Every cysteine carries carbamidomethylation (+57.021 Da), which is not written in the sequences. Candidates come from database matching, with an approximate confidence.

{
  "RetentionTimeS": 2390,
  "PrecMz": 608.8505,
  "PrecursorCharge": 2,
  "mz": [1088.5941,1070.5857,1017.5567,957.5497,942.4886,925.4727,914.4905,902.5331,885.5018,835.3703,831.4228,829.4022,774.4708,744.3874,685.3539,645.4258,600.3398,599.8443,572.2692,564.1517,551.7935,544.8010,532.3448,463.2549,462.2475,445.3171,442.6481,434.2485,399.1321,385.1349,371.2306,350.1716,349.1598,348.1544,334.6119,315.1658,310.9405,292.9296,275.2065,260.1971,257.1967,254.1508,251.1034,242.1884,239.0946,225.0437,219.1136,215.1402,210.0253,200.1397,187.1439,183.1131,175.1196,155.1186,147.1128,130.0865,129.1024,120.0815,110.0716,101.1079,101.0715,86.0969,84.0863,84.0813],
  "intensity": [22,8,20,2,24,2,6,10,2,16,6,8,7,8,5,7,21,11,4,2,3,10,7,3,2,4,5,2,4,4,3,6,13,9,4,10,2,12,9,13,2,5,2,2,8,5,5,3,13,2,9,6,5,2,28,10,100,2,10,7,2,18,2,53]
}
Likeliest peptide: KADQEISGLKK - very high
Formula: C52H93N15O18
Monoisotopic mass: 1215.6823 Da
Mass error: +3.4 ppm
Share of listed intensity explained: 70%
Bonds covered: 10 of 10
Neutral mass: 1215.686 Da
Assigned peaks:
147.1128,y1
275.2065,y2
445.3171,y4
532.3448,y5
645.4258,y6
774.4708,y7
902.5331,y8
1017.5567,y9
1088.5941,y10
544.8010,y10(2+)
200.1397,b2
315.1658,b3
572.2692,b5
685.3539,b6
829.4022,b8
942.4886,b9
1070.5857,b10
129.1024,y1-H2O
130.0865,y1-NH3
257.1967,y2-H2O
885.5018,y8-NH3
183.1131,b2-NH3
925.4727,b9-NH3
101.1079,a1
914.4905,a9
599.8443,p-H2O(2+)
600.3398,p-NH3(2+)
242.1884,int LK
371.2306,int ISGL
84.0813,imm(K-NH3)
86.0969,imm(L/I)
101.0715,imm(Q)

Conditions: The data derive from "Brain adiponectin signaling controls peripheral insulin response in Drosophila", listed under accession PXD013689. The sample analysed here came from Drosophila melanogaster. Sample conditions: material: whole larvae lysate; extract: anti-Myc immunoprecipitation. Peptides were generated by digestion with trypsin. Data were collected on Q Exactive.